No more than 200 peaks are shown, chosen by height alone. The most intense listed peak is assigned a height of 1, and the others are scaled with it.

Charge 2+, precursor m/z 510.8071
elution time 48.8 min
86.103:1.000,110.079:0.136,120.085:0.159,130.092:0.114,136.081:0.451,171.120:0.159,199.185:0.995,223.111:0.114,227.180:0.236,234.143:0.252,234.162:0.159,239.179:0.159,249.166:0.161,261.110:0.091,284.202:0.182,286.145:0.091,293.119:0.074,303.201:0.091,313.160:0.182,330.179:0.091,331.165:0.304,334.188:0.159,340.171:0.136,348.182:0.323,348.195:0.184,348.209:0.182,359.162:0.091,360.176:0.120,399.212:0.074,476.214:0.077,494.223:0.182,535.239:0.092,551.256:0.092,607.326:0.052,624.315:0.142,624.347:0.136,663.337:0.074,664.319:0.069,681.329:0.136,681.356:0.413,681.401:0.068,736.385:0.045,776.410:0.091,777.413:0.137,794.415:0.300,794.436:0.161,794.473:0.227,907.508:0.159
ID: LIIGLYNSK
How sure: 0.65
Lower-ranked matches: IIIGLYNSK (0.35)
I/L variants: identical fragment masses.
Labelled peaks for the first candidate:
199.185  a2
227.180  b2
234.143  y2
330.179  y3-18
331.165  y3-17
348.182  y3
494.223  y4-17
607.326  y5-17
624.347  y5
663.337  y6-18
664.319  y6-17
681.356  y6
776.410  y7-18
777.413  y7-17
794.436  y7
907.508  y8

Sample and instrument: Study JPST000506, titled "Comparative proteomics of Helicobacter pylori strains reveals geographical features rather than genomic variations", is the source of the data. Recorded for this sample: organism: Helicobacter pylori. The peptides result from digestion with trypsin.